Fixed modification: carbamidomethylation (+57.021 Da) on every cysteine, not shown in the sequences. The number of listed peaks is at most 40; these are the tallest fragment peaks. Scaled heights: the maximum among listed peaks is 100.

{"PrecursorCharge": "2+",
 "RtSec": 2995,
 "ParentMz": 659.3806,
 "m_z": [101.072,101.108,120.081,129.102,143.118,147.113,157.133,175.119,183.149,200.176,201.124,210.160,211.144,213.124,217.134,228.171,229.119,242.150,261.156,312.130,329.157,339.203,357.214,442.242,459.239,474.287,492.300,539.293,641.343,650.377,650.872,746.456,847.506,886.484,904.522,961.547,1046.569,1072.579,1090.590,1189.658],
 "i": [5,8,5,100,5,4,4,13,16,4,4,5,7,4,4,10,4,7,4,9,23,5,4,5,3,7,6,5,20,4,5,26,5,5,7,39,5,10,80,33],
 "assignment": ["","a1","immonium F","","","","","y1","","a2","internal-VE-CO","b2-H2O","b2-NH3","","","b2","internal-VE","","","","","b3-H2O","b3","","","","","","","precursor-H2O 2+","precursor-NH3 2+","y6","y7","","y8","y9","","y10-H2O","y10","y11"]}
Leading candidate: KVEGGTPLFTLR (99%)
PTMs: none
Chemical formula: C60H100N16O17
Theoretical neutral mass: 1316.7452 Da
Error: +1.1 ppm
Bonds covered: 7 of 11
Taxon: Homo sapiens
Order not shown by the fragments: P7-L11

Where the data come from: Organism: Homo sapiens. Conditions of this sample: material: liver tissue; method: LC-MS/MS, Q Exactive HF. Fragmented using HCD.